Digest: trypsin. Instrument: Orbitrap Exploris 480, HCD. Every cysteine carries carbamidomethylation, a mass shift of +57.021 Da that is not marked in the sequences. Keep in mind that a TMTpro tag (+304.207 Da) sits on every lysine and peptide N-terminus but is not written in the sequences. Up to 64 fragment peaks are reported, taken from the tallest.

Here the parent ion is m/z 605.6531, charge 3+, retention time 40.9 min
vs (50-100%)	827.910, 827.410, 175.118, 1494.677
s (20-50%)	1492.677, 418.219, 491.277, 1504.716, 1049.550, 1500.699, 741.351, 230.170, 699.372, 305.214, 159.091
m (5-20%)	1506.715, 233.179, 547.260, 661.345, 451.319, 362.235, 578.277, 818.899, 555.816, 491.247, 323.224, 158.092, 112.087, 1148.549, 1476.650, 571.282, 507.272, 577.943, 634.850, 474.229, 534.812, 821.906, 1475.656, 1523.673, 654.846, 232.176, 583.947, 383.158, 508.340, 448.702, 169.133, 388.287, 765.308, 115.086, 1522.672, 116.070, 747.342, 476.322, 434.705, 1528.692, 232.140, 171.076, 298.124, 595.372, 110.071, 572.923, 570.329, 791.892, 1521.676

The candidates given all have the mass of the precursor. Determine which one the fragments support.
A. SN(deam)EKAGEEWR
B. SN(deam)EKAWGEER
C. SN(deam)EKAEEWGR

Option C, SN(deam)EKAEEWGR. The number of matched b and y ions is 6 for A, 6 for B and 11 for C.

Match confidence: 98%
Peak identities: 112.087 imm R-NH3; 158.092 y1-NH3+; 159.091 imm W; 175.118 y1+; 232.140 y2+; 305.214 tag ion; 418.219 y3+; 507.272 b2+; 534.812 b4++; 547.260 y4+; 570.329 b5++; 634.850 b6++; 654.846 y8++; 699.372 b7++; 747.342 y6+